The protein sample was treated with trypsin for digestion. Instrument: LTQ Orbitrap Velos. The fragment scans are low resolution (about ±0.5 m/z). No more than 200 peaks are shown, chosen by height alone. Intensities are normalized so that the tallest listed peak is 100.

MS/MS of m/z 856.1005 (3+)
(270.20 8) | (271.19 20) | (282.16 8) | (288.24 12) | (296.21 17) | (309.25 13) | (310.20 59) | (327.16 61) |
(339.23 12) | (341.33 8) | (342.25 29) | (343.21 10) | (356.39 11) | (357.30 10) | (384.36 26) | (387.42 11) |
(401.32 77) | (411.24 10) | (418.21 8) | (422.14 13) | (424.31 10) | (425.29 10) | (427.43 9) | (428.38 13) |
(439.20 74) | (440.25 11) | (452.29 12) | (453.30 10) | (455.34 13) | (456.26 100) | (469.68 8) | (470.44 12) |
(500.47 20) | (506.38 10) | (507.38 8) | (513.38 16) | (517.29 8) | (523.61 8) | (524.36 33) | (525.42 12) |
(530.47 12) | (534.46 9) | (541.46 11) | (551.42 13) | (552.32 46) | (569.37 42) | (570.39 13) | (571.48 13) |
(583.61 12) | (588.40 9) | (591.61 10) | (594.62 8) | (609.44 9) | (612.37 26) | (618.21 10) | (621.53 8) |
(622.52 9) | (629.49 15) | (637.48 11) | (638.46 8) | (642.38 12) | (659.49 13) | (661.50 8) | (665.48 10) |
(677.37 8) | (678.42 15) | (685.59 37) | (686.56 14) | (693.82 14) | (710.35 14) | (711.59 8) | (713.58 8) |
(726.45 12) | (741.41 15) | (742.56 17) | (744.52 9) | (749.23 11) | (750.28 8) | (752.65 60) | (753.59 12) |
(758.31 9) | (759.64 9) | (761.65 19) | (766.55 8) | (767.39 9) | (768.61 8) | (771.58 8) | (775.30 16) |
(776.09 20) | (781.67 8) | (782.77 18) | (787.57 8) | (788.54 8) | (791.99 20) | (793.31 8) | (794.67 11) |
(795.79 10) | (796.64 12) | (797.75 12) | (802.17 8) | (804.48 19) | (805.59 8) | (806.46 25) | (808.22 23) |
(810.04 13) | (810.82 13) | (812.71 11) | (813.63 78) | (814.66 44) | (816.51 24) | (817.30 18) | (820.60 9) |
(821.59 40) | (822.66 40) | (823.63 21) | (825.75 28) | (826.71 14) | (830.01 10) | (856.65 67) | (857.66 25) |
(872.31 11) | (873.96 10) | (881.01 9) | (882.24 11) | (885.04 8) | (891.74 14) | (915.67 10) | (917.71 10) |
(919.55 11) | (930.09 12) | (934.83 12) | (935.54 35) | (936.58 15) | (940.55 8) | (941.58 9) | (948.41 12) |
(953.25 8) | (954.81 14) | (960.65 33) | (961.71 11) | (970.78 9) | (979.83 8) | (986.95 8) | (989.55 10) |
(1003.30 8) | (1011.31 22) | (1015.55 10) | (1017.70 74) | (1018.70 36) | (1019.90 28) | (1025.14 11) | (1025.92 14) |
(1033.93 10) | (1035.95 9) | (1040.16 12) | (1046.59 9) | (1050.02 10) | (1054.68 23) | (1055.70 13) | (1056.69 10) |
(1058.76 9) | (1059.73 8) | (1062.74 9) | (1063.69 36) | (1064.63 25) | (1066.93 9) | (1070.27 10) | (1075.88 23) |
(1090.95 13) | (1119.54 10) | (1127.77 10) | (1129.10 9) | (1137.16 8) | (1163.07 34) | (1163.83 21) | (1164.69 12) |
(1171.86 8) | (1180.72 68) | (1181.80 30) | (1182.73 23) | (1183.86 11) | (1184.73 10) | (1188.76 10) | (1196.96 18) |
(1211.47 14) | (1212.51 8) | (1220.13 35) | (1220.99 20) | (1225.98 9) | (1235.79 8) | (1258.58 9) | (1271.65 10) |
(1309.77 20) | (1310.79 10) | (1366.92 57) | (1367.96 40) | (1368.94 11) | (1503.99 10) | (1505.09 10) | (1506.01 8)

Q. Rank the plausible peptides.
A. KNC[Propionamide]ELFEKHGEYGFQNALIVR
How sure: probable, 85%

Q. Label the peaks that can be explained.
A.
* 387.42 = y3
* 500.47 = y4
* 571.48 = y5
* 685.59 = y6
* 813.63 = y7
* 960.65 = y8
* 1017.70 = y9
* 1180.72 = y10
* 1309.77 = y11
* 1366.92 = y12
* 752.65 = y13++
* 816.51 = y14++
* 954.81 = y16++
* 1011.31 = y17++
* 1075.88 = y18++
* 1163.07 = y19++
* 659.49 = b5
* 806.46 = b6
* 935.54 = b7
* 1063.69 = b8
* 629.49 = b10++
* 941.58 = b15++
* 642.38 = b5-NH3
* 1046.59 = b8-NH3
* 686.56 = y6 isotope
* 814.66 = y7 isotope
* 936.58 = b7 isotope
* 961.71 = y8 isotope
* 1018.70 = y9 isotope
* 1064.63 = b8 isotope
* 1181.80 = y10 isotope
* 1310.79 = y11 isotope
* 1367.96 = y12 isotope

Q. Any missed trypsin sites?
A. 2 missed, following K1 and K8.

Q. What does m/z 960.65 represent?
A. Peak at m/z 960.65, assigned y8: the last 8 residues (FQNALIVR), charge 1+.

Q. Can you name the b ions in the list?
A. b5, b6, b7, b8, b10 and b15.